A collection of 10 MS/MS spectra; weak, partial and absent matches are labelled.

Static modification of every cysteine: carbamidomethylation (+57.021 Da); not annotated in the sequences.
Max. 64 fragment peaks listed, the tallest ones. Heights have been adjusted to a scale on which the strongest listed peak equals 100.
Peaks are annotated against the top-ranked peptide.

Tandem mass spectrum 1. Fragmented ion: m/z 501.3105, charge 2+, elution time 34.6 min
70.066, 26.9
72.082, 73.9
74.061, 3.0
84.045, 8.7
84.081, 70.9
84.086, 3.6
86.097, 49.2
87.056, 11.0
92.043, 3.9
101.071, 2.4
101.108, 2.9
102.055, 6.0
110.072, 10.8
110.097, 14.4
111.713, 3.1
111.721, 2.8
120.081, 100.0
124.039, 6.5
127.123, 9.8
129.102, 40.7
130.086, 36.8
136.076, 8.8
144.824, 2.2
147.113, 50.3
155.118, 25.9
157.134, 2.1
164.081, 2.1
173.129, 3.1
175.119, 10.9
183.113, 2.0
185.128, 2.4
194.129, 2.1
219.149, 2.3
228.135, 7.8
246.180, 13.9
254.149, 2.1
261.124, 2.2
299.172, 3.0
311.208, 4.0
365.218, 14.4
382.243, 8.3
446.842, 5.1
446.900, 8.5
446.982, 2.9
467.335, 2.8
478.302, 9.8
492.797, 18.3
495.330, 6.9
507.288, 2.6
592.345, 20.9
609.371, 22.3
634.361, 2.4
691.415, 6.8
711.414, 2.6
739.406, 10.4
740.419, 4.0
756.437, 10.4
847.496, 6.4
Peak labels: y1 +K at 147.113; y2 +V at 246.180; y4 +NF at 507.288; y4^2 at 254.149; y6 +AI at 691.415; y8 +GV at 847.496; b1 +(+26)-K at 155.118; b3 +GV at 311.208; b4 +A at 382.243; b5 +I at 495.330; b6 +N at 609.371; b7 +F at 756.437; y1-H2O at 129.102; y1-NH3 at 130.086; b2-H2O at 194.129; b4-NH3 at 365.218; b4-NH3^2 at 183.113; b5-NH3 at 478.302; b6-NH3 at 592.345; b7-NH3 at 739.406; a1 at 127.123; a5 at 467.335; parent-NH3^2 at 492.797; int AI-CO at 157.134; int AI at 185.128; int IN at 228.135; int AIN at 299.172; Imm-V at 72.082; Imm-K-NH3 at 84.081; Imm-L/I at 86.097; Imm-N at 87.056; Imm-K at 101.108; Imm-F at 120.081
Candidate: (+26)-KGVAINFVK
Est. probability: 90%
Monoisotopic mass: 1000.6070 Da
Share of listed intensity explained: 81%
Stretches of unproven order: G2-V3

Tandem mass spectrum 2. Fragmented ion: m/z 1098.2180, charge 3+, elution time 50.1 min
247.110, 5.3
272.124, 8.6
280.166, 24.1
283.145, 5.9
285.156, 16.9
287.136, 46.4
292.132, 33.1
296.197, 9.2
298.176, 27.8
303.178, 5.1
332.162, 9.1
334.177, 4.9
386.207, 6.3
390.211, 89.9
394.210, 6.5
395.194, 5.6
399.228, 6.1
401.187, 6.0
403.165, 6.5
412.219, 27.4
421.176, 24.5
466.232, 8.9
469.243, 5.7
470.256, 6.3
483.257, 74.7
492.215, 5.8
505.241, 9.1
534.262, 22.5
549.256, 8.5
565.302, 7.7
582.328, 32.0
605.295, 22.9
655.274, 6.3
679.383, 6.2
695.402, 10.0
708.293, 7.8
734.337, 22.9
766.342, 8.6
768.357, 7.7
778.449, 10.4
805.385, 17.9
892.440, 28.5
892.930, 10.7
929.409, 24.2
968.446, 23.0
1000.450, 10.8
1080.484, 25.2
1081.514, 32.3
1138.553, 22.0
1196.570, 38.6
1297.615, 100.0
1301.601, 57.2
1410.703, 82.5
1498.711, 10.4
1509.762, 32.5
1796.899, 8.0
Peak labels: y2 +QR at 303.178; y3 +S at 390.211; y4 +D at 505.241; y6 +FN at 766.342; y7 +Y at 929.409; y8 +A at 1000.450; y9^2 +P at 549.256; y10 +V at 1196.570; y11 +T at 1297.615; y12 +I at 1410.703; y13 +V at 1509.762; b2 +M(diox)K at 292.132; b3 +E at 421.176; b4 +I at 534.262; b5 +A at 605.295; b6 +E at 734.337; b7 +A at 805.385; b8 +Y at 968.446; b9 +L at 1081.514; b10 +G at 1138.553; b11 +Y at 1301.601; b16^2 at 892.440; y8-NH3^2 at 492.215; y9-NH3 at 1080.484; b3-H2O at 403.165; int AEA at 272.124; int PVT-H2O at 280.166; int NAV at 285.156; int TNA at 287.136; int PVT at 298.176; int PAY at 332.162; int YLG at 334.177; int VTNA at 386.207; int PVTN at 412.219; int PVTNA at 483.257; int PVTNAV at 582.328
Candidate: M(diox)KEIAEAYLGYPVTNAVITVPAYFNDSQR
Est. probability: 90%
Monoisotopic mass: 3291.6122 Da
Share of listed intensity explained: 87%
Stretches of unproven order: M1-K2, P12-A16, F24-N25, Q28-R29

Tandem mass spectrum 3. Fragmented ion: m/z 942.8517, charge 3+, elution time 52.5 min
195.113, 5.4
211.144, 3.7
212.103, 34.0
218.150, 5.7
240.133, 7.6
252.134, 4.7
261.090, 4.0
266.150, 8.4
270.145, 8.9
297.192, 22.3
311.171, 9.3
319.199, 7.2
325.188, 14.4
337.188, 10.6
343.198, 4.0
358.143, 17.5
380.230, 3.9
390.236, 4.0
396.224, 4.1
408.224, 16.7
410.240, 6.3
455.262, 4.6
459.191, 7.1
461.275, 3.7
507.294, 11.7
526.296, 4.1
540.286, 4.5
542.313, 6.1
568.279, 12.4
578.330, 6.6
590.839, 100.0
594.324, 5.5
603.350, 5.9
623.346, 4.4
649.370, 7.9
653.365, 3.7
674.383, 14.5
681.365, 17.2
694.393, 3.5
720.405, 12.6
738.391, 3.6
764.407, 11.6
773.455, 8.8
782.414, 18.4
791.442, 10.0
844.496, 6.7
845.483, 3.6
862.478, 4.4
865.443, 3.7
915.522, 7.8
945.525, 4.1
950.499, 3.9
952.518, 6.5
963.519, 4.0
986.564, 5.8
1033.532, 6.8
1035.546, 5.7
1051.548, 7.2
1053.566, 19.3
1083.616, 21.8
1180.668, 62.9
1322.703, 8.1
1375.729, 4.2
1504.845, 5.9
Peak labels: y2 +AK at 218.150; y3 +T at 319.199; y4 +A at 390.236; y5 +A at 461.275; y7 +AA at 603.350; y8 +A at 674.383; y9 +V at 773.455; y10 +A at 844.496; y11 +A at 915.522; y12 +A at 986.564; y13 +P at 1083.616; y13^2 at 542.313; y14 +P at 1180.668; y14^2 at 590.839; y18 at 1504.845; b9 at 952.518; b10 +T at 1053.566; b13 +PAT at 1322.703; b10-H2O at 1035.546; int PP at 195.113; int PL at 211.144; int PGG at 212.103; int PAA at 240.133; int TPA-H2O at 252.134; int PPA at 266.150; int TPA at 270.145; int PAAA at 311.171; int PGGL at 325.188; int PPAA at 337.188; int P(ox)PM(ox) at 358.143; int PPAAA at 408.224; int PAAAV at 410.240; int TP(ox)PM(ox) at 459.191; int PPAAAV at 507.294; int P(ox)PM(ox)PL at 568.279; int P(ox)PM(ox)PLL at 681.365
Candidate: AVTP(ox)PM(ox)PLLTPATPGGLPPAAAVAAAAATAK
Est. probability: 20%
Runners-up: AVTPP(ox)M(ox)PLLTPATPGGLPPAAAVAAAAATAK (prob. 20%); AVTPPM(ox)P(ox)LLTPATPGGLPPAAAVAAAAATAK (prob. 20%); something else (prob. 40%)

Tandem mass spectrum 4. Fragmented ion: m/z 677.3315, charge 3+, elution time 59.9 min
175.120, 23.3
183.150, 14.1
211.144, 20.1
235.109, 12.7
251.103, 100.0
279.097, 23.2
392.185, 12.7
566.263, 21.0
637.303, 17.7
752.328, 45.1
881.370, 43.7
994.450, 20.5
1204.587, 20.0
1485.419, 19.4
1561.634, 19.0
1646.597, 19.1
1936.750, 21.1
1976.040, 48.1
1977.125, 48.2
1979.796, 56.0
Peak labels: y1 +R at 175.120; y4 +LM(diox)D at 566.263; y5 +A at 637.303; y6 +D at 752.328; y7 +E at 881.370; y8 +L at 994.450; y10 +PL at 1204.587; b2 +DY at 279.097; b3 +I at 392.185; a2 at 251.103; int PL-CO at 183.150; int PL at 211.144; int YA at 235.109
Candidate: DYIYAVTPLLEDALM(diox)DR
Est. probability: 85%
Runners-up: something else (prob. 15%)
Monoisotopic mass: 2028.9714 Da
Share of listed intensity explained: 62%
Stretches of unproven order: D1-Y2, Y4-T7, P8-L9, L14-D16

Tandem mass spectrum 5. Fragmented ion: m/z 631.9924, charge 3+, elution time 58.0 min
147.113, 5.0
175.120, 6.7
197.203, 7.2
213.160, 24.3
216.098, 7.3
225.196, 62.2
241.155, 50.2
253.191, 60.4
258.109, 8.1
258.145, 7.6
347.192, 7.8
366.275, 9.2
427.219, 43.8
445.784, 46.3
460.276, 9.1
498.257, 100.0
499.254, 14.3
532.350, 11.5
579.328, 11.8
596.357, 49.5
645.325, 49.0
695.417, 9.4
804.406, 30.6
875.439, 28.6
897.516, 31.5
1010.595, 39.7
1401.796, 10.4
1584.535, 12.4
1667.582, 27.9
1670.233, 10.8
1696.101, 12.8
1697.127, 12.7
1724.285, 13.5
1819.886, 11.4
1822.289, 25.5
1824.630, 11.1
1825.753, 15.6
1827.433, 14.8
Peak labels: y1 +K at 147.113; y3 +AE at 347.192; y4 +L at 460.276; y7 +SQE at 804.406; y8 +A at 875.439; b2 +(+26)-IT at 241.155; b4 +GE at 427.219; b5 +A at 498.257; b6 +F at 645.325; y2-H2O at 258.145; a2 at 213.160; int GEA at 258.109
Candidate: (+26)-ITGEAFVQFASQELAEK
Est. probability: 90%
Monoisotopic mass: 1892.9520 Da
Share of listed intensity explained: 40%
Stretches of unproven order: I1-T2, G3-E4, V7-F9, S11-E13, A15-E16

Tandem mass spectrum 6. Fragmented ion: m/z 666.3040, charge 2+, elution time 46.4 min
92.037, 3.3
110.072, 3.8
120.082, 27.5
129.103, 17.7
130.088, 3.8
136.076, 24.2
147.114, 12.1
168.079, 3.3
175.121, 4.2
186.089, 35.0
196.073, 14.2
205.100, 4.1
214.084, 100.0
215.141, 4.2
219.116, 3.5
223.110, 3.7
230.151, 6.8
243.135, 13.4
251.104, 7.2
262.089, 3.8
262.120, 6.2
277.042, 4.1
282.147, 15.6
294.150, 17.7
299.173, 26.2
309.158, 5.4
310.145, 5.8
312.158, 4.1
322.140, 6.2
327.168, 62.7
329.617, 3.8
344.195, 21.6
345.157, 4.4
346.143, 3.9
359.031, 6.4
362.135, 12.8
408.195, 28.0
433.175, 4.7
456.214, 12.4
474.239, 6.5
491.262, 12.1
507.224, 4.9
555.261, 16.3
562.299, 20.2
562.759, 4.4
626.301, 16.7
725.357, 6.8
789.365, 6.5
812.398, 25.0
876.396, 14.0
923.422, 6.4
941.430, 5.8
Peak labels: y1 +K at 147.114; y2 +M(ox) at 294.150; y3 +N at 408.195; y4 +F at 555.261; y5 +A at 626.301; y6 +Y at 789.365; y7 +S at 876.396; b2 +(fo)-NA at 214.084; b3 +L at 327.168; b4 +E at 456.214; y1-H2O at 129.103; y1-NH3 at 130.088; y2-CH4SO at 230.151; y3-CH4SO at 344.195; y4-CH4SO at 491.262; y5-CH4SO at 562.299; y7-CH4SO at 812.398; b2-H2O at 196.073; b3-H2O at 309.158; b3-NH3 at 310.145; a2 at 186.089; a3 at 299.173; int LE-CO at 215.141; int AF at 219.116; int SY-CO at 223.110; int LE at 243.135; int SY at 251.104; int NM(ox) at 262.089; int FN at 262.120; int SYA at 322.140; Imm-F at 120.082; Imm-Y at 136.076
Candidate: (fo)-NALESYAFNM(ox)K
Est. probability: 85%
Runners-up: something else (prob. 15%)
Monoisotopic mass: 1330.5864 Da
Share of listed intensity explained: 84%
Stretches of unproven order: N1-A2

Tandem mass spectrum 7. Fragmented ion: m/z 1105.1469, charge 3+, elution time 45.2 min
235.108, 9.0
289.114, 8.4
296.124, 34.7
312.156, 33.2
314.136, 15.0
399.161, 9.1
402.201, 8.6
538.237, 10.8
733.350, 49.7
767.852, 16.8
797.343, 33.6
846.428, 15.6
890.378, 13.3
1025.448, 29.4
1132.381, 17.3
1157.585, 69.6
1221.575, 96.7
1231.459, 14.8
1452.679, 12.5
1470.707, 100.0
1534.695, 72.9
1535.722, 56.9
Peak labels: y4 at 538.237; y7 +STA at 797.343; y9 +DI at 1025.448; y11 +PV at 1221.575; y14 +PSE at 1534.695; y14^2 at 767.852; b10 at 1132.381; b11 +V at 1231.459; b16^2 at 890.378; y8-CH4SO at 846.428; y14-CH4SO at 1470.707; int FS at 235.108; int SSN at 289.114; int PSE-H2O at 296.124; int PVD at 312.156; int PSE at 314.136
Candidate: N(deam)GEENKDDDNVFSSNLPSEPVDISTAM(ox)SER
Est. probability: 30%
Runners-up: NGEENKDDDN(deam)VFSSNLPSEPVDISTAM(ox)SER (prob. 15%); NGEEN(deam)KDDDNVFSSNLPSEPVDISTAM(ox)SER (prob. 10%); something else (prob. 45%)

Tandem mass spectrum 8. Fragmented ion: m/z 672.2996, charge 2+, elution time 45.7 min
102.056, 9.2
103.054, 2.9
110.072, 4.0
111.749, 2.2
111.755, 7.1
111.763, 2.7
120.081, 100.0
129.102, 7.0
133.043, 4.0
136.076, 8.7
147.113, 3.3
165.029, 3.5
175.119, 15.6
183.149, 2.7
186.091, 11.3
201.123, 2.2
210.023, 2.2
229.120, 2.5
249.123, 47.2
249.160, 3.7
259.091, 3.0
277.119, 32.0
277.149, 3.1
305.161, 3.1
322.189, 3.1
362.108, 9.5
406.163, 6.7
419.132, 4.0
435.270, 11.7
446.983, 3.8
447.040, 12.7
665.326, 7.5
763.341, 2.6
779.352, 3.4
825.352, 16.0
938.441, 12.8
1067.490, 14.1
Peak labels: y1 +R at 175.119; y2 +F at 322.189; y3 +L at 435.270; y5 +S(fo)D at 665.326; y6 +C at 825.352; y7 +L at 938.441; y8 +E at 1067.490; b2 +FE at 277.119; b3 +E at 406.163; y2-NH3 at 305.161; a2 at 249.123; int DL-CO at 201.123; int DL at 229.120; int EE at 259.091; Imm-E at 102.056; Imm-F at 120.081; Imm-C(cam) at 133.043
Candidate: FEELCS(fo)DLFR
Est. probability: 90%
Monoisotopic mass: 1342.5864 Da
Share of listed intensity explained: 74%
Stretches of unproven order: F1-E2, S6-D7

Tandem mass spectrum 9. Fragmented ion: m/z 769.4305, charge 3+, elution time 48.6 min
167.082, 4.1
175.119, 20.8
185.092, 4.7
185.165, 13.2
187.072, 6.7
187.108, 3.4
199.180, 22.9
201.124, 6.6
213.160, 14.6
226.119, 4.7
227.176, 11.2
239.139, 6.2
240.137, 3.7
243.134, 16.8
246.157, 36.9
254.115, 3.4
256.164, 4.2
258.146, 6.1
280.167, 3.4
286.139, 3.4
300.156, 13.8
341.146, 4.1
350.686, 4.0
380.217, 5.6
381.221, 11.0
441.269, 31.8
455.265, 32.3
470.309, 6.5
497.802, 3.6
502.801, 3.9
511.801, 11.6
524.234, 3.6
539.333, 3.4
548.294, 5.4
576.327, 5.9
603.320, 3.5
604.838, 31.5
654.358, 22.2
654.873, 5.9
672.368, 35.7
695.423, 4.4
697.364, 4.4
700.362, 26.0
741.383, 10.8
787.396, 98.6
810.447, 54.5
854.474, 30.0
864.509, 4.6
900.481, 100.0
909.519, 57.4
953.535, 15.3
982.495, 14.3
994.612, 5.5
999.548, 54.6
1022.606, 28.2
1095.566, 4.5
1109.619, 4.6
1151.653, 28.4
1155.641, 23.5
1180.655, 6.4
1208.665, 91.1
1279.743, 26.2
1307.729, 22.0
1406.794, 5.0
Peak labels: y1 +R at 175.119; y2 +A at 246.157; y6 at 672.368; y7 +S(fo) at 787.396; y8 +L at 900.481; y9 +V at 999.548; y11 +GV at 1155.641; b2 +LL at 227.176; b4 +SR at 470.309; b6 +PQ at 695.423; b7 +D at 810.447; b8 +V at 909.519; b8^2 at 455.265; b9 +L at 1022.606; b9^2 at 511.801; b10 +E at 1151.653; b10^2 at 576.327; b11 +G at 1208.665; b11^2 at 604.838; b12 +V at 1307.729; b13 +V at 1406.794; b9-H2O^2 at 502.801; a2 at 199.180; a9 at 994.612; a12 at 1279.743; int PS-H2O at 167.082; int PS at 185.092; int VL-CO at 185.165; int EG at 187.072; int LS at 201.124; int VL at 213.160; int PQ at 226.119; int LE at 243.134; int GVV at 256.164; int EGV at 286.139; int LEG at 300.156; int PQD at 341.146
Candidate: LLSRPQDVLEGVVLS(fo)PSLEAR
Est. probability: 45%
Runners-up: LLSRPQDVLEGVVLSPS(fo)LEAR (prob. 40%)

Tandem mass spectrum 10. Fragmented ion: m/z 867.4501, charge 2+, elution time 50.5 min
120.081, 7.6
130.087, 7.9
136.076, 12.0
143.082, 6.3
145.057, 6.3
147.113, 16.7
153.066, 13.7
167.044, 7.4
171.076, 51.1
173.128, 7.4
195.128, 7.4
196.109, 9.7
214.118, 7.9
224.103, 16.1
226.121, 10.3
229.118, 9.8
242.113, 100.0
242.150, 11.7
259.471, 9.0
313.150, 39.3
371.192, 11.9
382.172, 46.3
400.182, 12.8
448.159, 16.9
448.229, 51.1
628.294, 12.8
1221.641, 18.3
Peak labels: y1 +K at 147.113; y10 at 1221.641; b2 +(ac)-AG at 171.076; b3 +A at 242.113; b4 +A at 313.150; b5 +S at 400.182; b7 +LD at 628.294; y1-NH3 at 130.087; b2-H2O at 153.066; b3-H2O at 224.103; b5-H2O at 382.172; a2 at 143.082; a3 at 214.118; int LD at 229.118; int IQ at 242.150; int IQE at 371.192; Imm-Y at 136.076
Candidate: (ac)-AGAASLDVIQEVEYVK
Est. probability: 40%
Runners-up: something else (prob. 60%)

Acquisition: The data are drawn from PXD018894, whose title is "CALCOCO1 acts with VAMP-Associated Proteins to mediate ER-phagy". The sample was sourced from Homo sapiens. Experimental condition: strain: Flp-In T-REx HEK293; material: cell lysate; genotype: stable expression of EGFP-CALCOCO1; treatment: bait: EGFP-CALCOCO1; extract: GFP immunoprecipitate. Digestion protease: trypsin. Setup: Q Exactive, HCD.